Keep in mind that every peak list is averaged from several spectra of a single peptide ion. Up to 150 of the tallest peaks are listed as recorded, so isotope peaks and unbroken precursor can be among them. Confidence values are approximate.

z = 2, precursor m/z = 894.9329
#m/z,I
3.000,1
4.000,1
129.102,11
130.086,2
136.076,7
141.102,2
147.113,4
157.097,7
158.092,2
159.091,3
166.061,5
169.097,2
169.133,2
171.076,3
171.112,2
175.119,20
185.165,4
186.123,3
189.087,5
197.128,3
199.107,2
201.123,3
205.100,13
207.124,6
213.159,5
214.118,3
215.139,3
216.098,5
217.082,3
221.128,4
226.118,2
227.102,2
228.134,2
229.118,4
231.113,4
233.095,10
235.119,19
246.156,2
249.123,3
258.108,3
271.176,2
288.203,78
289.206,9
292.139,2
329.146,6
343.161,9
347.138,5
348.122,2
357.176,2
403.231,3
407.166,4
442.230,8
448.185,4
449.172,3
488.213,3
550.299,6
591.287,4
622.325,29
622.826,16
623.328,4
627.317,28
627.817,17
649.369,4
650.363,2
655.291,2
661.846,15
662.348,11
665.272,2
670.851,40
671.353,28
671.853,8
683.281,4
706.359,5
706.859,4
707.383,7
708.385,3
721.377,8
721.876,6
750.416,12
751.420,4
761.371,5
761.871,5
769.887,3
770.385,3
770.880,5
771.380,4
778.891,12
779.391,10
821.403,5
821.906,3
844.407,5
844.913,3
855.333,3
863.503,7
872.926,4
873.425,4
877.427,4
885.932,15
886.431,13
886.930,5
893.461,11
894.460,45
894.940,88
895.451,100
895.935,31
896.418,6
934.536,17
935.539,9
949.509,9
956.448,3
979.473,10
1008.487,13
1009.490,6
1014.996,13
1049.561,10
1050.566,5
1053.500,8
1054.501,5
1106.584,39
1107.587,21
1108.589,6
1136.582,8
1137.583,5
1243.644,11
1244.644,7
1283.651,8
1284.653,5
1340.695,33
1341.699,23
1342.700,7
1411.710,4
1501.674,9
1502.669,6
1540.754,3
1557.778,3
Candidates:
* TMN[Deamidated]TPHGDAITVFDLR (confidence 0.99)
PTMs: deamidation on N3 | Calculated mass: 1787.8512 Da | Explained intensity: 68% | Backbone bonds with an ion: 15 of 15 | Residues the ladder does not order: none
Assignments: y1-NH3 = 158.09, int(TP-CO) = 171.11, y1 = 175.12, int(N[Deamidated]T-CO) = 189.09, int(IT-H2O) = 197.13, int(TP) = 199.11, int(TV) = 201.12, a2 = 205.10, int(PH-CO) = 207.12, int(IT) = 215.14, int(N[Deamidated]T) = 217.08, int(DL) = 229.12, b2 = 233.10, int(PH) = 235.12, y2-NH3 = 271.18, y2 = 288.20, y2 M+1 = 289.21, int(PHG) = 292.14, b3 = 348.12, int(GDAI) = 357.18, y3 = 403.23, int(PHGD) = 407.17, b4 = 449.17, y4 = 550.30, int(PHGDAI) = 591.29, y11++ = 622.33, y11++ M+1 = 622.83, y11++ M+2 = 623.33, y5 = 649.37, y5 M+1 = 650.36, a6 = 655.29, y12-H2O++ = 661.85, y12-H2O++ M+1 = 662.35, b6-H2O = 665.27, y12++ = 670.85, y12++ M+1 = 671.35, y12++ M+2 = 671.85, b6 = 683.28, y13++ = 721.38, y13++ M+1 = 721.88, y6 = 750.42, y6 M+1 = 751.42, y14-H2O++ = 769.89, y14-H2O++ M+1 = 770.39, y14-H2O++ M+2 = 770.88, y14-H2O++ M+3 = 771.38, y14++ = 778.89, y14++ M+1 = 779.39, y15++ = 844.41, y15++ M+1 = 844.91, b8 = 855.33, y7 = 863.50, p-H2O++ = 885.93, p-H2O++ M+1 = 886.43, p-H2O++ M+2 = 886.93, p++ = 894.94, p++ M+1 = 895.45, y8 = 934.54, y8 M+1 = 935.54, y9 = 1049.56, y9 M+1 = 1050.57, y10 = 1106.58, y10 M+1 = 1107.59, y10 M+2 = 1108.59, y11 = 1243.64, y11 M+1 = 1244.64, y12 = 1340.70, y12 M+1 = 1341.70, y12 M+2 = 1342.70, b14 = 1501.67, b14 M+1 = 1502.67

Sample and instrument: This sample is of Escherichia coli origin. Tandem mass spectra were obtained by HCD.